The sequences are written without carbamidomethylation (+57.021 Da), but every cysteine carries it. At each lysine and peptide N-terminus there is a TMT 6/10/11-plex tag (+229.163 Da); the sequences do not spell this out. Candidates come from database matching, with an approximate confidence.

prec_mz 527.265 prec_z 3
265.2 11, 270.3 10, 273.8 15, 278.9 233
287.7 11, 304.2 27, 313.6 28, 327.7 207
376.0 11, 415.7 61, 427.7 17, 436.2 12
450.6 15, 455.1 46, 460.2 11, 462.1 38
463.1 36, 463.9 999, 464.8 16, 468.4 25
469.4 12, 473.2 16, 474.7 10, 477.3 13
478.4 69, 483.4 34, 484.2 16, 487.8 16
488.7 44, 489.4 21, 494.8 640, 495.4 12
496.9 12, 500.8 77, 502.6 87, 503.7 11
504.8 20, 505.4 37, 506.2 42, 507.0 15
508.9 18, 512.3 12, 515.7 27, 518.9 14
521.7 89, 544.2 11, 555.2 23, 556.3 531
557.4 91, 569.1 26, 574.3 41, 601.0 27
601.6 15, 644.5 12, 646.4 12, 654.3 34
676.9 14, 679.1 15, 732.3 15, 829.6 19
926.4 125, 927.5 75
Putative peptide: SRT(ph)PPSAPSQSR (90%)
Modified residues: phosphorylation on T3; Chemical formula: C59[13C]4H108N20[15N]O24P; Matched intensity: 65%; Protein match: Serine/arginine repetitive matrix protein 2 (Srrm2, Q8BTI8); Location: 2360-2371; Taxon: Mus musculus; Neutral mass: 1578.773 Da
Annotated peaks:
278.9  b3-H3PO4++
463.9  y9++
468.4  b6++
494.8  precursor-H3PO4+++
505.4  y10-H3PO4++
556.3  b3-H3PO4
557.4  b3-H3PO4 isotope
574.3  y5
926.4  y9
927.5  y9 isotope

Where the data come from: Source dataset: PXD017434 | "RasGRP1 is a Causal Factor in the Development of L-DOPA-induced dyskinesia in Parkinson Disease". Sample source (organism): Mus musculus. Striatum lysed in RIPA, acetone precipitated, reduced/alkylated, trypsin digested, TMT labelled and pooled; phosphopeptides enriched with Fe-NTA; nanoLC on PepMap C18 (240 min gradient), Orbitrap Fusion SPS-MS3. Protease used: trypsin. Tandem mass spectra were obtained on Orbitrap Fusion by means of CID fragmentation. MS2 resolution: low (0.5 m/z tolerance).